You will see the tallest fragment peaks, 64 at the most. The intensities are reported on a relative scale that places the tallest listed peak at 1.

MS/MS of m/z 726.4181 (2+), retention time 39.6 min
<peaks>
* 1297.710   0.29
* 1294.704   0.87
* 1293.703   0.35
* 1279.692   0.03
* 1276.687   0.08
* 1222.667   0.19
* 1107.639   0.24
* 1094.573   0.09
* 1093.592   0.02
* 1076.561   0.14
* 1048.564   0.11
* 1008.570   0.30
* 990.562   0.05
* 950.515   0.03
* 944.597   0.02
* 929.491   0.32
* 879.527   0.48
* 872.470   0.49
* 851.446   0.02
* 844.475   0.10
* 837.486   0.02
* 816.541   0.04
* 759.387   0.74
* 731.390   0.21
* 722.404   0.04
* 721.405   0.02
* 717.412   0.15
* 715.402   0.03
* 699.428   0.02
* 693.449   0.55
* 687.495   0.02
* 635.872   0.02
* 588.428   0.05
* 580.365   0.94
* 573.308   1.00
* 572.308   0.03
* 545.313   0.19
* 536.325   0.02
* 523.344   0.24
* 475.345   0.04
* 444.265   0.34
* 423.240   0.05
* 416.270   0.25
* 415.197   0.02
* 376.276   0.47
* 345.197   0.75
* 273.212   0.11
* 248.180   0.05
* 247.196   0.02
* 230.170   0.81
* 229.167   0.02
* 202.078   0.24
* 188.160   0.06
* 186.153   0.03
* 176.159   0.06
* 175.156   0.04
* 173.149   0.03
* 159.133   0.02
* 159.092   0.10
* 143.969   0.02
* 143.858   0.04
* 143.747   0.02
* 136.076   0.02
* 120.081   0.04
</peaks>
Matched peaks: y1 +K[TMT6plex] = 376.276, y2 +F = 523.344, y3 +G = 580.365, y4 +L = 693.449, y5 +W = 879.527, y6 +E = 1008.570, y7 +V = 1107.639, b1 +[TMT6plex]-D = 345.197, b2 +V = 444.265, b3 +E = 573.308, b4 +W = 759.387, b5 +L = 872.470, b6 +G = 929.491, b7 +F = 1076.561, y6-H2O = 990.562, a2 = 416.270, a3 = 545.313, a4 = 731.390, a5 = 844.475, a7 = 1048.564, p-H2O^2 = 717.412, int. VEW = 415.197, imm. F = 120.081, imm. W = 159.092, cleaved tag = 230.170
Possible peptides:
1. [TMT6plex]-DVEWLGFK[TMT6plex], probability 99%
Precursor error: -0.7 ppm
Matched intensity: 74%
Cleavages seen: 7 of 7
Neutral mass: 1450.822 Da
Residues whose order the peaks leave open: none

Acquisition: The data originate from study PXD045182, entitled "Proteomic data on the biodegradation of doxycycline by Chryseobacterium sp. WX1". The sample was obtained from Chryseobacterium sp. P567. Experimental condition: strain: WX1; material: cells; time: 24 h; medium: doxycycline degradation medium. The proteins had been digested by trypsin. These are HCD spectra acquired on Orbitrap Exploris 480.